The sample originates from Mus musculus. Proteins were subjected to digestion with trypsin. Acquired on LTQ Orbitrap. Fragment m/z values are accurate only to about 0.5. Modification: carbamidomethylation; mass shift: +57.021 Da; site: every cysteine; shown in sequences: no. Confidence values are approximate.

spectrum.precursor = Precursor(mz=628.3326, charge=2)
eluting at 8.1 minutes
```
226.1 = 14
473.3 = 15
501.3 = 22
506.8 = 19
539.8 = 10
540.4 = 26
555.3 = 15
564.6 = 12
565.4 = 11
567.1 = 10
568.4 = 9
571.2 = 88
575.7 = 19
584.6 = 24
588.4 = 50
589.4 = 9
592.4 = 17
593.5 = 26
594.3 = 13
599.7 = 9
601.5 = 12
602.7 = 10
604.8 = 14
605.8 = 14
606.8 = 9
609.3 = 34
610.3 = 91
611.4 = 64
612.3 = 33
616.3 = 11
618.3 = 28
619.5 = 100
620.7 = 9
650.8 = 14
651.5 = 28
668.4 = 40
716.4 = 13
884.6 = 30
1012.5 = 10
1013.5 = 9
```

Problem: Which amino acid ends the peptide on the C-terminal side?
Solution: K = lysine.

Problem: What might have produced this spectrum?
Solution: DKKTDQPPQAK
Estimated confidence: strong, 90%

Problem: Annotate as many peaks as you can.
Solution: y5 at 540.4 | y6 at 668.4 | y8 at 884.6 | y9 at 1012.5 | y9++ at 506.8 | y10++ at 571.2 | b4 at 473.3 | b5 at 588.4 | b6 at 716.4 | b10++ at 555.3 | b2-H2O at 226.1 | p-H2O++ at 619.5 | b5 13C at 589.4

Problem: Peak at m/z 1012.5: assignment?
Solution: The peak at m/z 1012.5 belongs to y9, i.e. the last 9 residues (KTDQPPQAK), charge 1+.